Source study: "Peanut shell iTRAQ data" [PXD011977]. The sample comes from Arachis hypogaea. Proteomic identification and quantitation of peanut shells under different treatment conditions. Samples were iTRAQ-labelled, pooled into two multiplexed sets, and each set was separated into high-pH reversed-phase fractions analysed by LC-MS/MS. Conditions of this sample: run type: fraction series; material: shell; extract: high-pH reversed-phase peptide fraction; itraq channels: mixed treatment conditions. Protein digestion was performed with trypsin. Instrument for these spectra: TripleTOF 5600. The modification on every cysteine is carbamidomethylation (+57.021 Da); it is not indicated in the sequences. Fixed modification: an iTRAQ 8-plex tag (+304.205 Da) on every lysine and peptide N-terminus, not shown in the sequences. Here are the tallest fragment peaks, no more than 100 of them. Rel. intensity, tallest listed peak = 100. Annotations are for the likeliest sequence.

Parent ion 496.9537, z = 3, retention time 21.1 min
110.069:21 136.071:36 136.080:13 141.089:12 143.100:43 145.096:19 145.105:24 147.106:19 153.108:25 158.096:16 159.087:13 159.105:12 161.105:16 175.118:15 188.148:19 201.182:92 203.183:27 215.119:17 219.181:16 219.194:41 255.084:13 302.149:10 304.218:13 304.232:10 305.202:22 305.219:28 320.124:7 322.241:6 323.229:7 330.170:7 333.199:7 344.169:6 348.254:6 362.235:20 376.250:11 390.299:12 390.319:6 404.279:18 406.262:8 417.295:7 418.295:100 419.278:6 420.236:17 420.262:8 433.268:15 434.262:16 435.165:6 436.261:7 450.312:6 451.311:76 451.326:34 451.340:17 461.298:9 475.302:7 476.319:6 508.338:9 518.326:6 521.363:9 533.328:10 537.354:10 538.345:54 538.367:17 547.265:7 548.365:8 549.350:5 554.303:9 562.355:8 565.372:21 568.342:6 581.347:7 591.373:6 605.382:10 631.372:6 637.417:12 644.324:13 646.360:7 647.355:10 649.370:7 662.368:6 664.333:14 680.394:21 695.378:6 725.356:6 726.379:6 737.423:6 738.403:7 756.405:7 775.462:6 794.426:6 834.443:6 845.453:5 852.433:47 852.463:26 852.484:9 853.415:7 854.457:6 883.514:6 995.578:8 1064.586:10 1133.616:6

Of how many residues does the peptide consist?
8 residues long.

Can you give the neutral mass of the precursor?
Evaluating 3 × (m/z − 1.00728) gives 1487.839 Da.

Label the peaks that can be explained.
| m/z | ion |
|---|---|
| 320.124 | internal FDG |
| 390.299 | a1 |
| 418.295 | b1 |
| 451.311 | y1 |
| 538.345 | y2 |
| 565.372 | b2 |
| 637.417 | y3 |
| 662.368 | b3-H2O |
| 680.394 | b3 |
| 737.423 | b4 |
| 834.443 | b5-H2O |
| 852.433 | b5 |

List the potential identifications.
LFDGDVSK - 99%